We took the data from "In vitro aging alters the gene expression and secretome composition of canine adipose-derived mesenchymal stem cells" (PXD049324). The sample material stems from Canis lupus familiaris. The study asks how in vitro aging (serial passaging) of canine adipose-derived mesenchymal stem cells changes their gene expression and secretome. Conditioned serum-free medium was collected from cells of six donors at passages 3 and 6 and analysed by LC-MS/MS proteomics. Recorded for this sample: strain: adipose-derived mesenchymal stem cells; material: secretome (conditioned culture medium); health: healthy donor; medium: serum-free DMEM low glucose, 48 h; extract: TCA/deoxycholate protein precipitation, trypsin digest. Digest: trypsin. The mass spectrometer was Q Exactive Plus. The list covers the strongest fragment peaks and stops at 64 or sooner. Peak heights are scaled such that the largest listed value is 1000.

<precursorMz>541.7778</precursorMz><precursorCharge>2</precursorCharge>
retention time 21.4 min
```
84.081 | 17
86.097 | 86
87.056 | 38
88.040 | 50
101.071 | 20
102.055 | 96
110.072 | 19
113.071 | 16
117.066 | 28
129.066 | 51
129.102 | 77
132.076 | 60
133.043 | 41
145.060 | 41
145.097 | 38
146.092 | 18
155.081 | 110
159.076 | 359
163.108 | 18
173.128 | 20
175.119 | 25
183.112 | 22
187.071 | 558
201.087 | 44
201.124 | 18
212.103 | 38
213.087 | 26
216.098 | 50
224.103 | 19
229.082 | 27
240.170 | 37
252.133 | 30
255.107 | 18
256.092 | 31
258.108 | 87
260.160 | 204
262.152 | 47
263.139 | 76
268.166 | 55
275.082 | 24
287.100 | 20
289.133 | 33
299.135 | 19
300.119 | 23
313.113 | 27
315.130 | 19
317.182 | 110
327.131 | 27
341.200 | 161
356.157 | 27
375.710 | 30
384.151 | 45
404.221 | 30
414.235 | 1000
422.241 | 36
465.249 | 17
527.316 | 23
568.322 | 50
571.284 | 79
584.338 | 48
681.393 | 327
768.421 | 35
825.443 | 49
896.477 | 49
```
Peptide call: GEAGSPGIPGP(ox)K
P(correct): 0.75
Precursor neutral mass: 1081.541 Da
Fragment matches:
84.081 imm K-NH3
86.097 imm L/I
101.071 internal-AG-CO
102.055 imm E
117.066 internal-GS-CO
129.066 internal-AG
129.102 y1-H2O
145.060 internal-GS
155.081 internal-PG
159.076 a2
187.071 b2
201.087 internal-EA
216.098 internal-AGS
258.108 b3
260.160 y2
268.166 internal-PGI
299.135 internal-GSPG
315.130 b4
317.182 y3
341.200 y7++
375.710 y8-H2O++
384.151 b5-H2O
404.221 y9-H2O++
414.235 y4
422.241 internal-PGIPG
527.316 y5
584.338 y6
681.393 y7
768.421 y8
825.443 y9
896.477 y10